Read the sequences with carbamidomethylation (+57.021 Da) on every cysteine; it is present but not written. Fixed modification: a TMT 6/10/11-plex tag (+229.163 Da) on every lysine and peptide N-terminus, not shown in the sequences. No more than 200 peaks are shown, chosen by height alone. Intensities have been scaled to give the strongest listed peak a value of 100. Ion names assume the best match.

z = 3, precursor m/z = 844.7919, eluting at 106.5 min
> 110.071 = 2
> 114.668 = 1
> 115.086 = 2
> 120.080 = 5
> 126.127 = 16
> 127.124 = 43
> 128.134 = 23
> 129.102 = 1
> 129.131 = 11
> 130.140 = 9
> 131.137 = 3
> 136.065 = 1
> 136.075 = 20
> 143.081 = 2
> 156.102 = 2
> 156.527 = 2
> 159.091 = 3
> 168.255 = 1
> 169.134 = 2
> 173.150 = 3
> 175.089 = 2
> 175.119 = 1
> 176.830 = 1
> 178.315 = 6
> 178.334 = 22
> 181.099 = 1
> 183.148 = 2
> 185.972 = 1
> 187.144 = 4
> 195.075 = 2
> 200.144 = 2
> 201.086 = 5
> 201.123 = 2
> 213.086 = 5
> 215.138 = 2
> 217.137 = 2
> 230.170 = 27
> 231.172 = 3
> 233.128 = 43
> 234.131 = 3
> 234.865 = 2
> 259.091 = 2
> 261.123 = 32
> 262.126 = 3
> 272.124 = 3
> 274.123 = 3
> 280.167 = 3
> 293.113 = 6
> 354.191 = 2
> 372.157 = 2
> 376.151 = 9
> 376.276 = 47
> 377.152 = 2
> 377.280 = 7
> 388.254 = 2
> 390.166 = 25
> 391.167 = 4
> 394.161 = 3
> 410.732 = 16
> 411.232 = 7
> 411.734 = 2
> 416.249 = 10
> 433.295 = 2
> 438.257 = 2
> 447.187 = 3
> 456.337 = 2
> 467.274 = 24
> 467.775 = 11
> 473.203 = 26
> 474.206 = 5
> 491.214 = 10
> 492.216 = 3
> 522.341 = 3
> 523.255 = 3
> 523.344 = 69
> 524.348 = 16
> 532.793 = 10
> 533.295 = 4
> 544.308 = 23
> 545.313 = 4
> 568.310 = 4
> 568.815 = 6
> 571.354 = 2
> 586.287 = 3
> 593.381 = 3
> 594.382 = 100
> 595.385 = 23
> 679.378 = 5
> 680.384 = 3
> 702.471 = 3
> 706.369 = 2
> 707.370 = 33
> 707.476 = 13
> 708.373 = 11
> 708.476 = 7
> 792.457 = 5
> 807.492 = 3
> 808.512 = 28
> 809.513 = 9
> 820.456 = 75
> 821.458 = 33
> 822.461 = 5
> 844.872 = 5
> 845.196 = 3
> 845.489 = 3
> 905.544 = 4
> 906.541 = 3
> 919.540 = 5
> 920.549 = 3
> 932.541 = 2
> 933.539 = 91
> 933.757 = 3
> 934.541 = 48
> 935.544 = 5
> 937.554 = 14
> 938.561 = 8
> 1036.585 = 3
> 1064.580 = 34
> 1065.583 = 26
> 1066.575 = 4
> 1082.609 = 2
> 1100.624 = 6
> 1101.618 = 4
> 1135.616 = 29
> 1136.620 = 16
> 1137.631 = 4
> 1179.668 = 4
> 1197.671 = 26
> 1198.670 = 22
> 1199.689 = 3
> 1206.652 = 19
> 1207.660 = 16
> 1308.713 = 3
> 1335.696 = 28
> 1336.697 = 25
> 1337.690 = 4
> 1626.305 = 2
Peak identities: 376.276 y1 +K, 523.344 y2 +F, 594.382 y3 +A, 808.512 y5 +TI, 937.554 y6 +E, 1100.624 y7 +Y, 1197.671 y8 +P, 416.249 b1 +W, 544.308 b2 +Q, 707.370 b3 +Y, 820.456 b4 +L, 933.539 b5 +L, 1064.580 b6 +M, 1135.616 b7 +A, 1206.652 b8 +A, 1335.696 b9 +E, 919.540 y6-18, 1082.609 y7-18, 1179.668 y8-18, 1308.713 y9-18, 388.254 a1, 679.378 a3, 792.457 a4, 905.544 a5, 1036.585 a6, 115.086 int(AA-28), 143.081 int(AA), 187.144 int(TI-28), 201.086 int(AE), 215.138 int(TI), 233.128 int(PY-28), 261.123 int(PY), 272.124 int(AAE), 274.123 int(MAA), 293.113 int(YE), 372.157 int(EPY-18), 376.151 int(YET-18), 390.166 int(EPY), 394.161 int(YET), 491.214 int(PYET), 120.080 imm F, 136.075 imm Y, 159.091 imm W, 230.170 intact tag, 126.127 reporter, 127.124 reporter, 128.134 reporter, 129.131 reporter, 130.140 reporter, 131.137 reporter, 231.172 intact tag M+1, 234.131 int(PY-28) M+1, 262.126 int(PY) M+1, 377.152 int(YET-18) M+1, 377.280 y1 M+1, 391.167 int(EPY) M+1, 492.216 int(PYET) M+1, 524.348 y2 M+1, 545.313 b2 M+1, 595.385 y3 M+1, 680.384 a3 M+1, 708.373 b3 M+1, 809.513 y5 M+1, 821.458 b4 M+1, 822.461 b4 M+2, 906.541 a5 M+1, 920.549 y6-18 M+1, 934.541 b5 M+1, 935.544 b5 M+2, 938.561 y6 M+1, 1065.583 b6 M+1, 1101.618 y7 M+1, 1136.620 b7 M+1, 1137.631 b7 M+2, 1198.670 y8 M+1, 1207.660 b8 M+1, 1336.697 b9 M+1, 1337.690 b9 M+2
Match: WQYLLMAAEPYETIAFK - 0.99
Modifications: only the fixed ones; Monoisotopic mass: 2531.3540 Da; Precursor mass error: -0.1 ppm; Backbone bonds with an ion: 15 of 16; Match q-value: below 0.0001

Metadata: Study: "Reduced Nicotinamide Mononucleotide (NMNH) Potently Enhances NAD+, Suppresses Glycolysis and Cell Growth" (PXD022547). The biological source of the sample is Homo sapiens. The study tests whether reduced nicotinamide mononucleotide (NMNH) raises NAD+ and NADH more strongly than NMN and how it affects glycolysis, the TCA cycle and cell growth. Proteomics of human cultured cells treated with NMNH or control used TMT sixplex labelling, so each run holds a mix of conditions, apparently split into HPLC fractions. The protein sample was treated with trypsin for digestion. Spectra were acquired by HCD fragmentation; the instrument was Orbitrap Fusion Lumos.